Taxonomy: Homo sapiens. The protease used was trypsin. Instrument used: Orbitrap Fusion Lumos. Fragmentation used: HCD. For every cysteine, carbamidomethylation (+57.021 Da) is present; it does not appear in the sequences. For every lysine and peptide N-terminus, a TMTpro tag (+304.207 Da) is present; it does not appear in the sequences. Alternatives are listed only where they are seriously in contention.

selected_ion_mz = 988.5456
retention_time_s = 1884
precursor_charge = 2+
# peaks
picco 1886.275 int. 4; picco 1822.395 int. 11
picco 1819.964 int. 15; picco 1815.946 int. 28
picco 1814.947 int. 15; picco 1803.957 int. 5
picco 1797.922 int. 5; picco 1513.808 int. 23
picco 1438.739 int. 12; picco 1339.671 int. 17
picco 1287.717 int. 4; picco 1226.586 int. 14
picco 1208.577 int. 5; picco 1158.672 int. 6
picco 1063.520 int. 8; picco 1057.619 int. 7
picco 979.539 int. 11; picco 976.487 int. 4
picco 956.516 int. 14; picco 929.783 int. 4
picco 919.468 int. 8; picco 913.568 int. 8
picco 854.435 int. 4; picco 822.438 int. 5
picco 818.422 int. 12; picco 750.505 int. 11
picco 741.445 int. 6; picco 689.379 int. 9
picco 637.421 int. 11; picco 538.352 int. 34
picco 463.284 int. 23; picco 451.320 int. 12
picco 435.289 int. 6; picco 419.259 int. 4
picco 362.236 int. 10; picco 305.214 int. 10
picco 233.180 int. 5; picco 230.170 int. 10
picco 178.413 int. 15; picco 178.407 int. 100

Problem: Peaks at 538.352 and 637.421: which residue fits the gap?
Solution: The separation is 99.069, consistent with valine (V) at residue mass 99.068.

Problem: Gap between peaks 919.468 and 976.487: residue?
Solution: The step is 57.019; glycine (G) has residue mass 57.021 and matches it.

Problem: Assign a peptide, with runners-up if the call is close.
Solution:
- GTPEETGSYLVSK, 0.99

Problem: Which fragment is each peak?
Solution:
| m/z | ion |
|---|---|
| 305.214 | intact tag |
| 362.236 | b1 |
| 435.289 | a2 |
| 451.320 | y1 |
| 463.284 | b2 |
| 538.352 | y2 |
| 637.421 | y3 |
| 689.379 | b4 |
| 750.505 | y4 |
| 818.422 | b5 |
| 913.568 | y5 |
| 919.468 | b6 |
| 976.487 | b7 |
| 979.539 | precursor-H2O^2 |
| 1057.619 | y7 |
| 1063.520 | b8 |
| 1158.672 | y8 |
| 1208.577 | b9-H2O |
| 1226.586 | b9 |
| 1287.717 | y9 |
| 1339.671 | b10 |
| 1438.739 | b11 |
| 1513.808 | y11 |

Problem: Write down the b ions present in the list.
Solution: b1, b2, b4, b5, b6, b7, b8, b9, b10 and b11.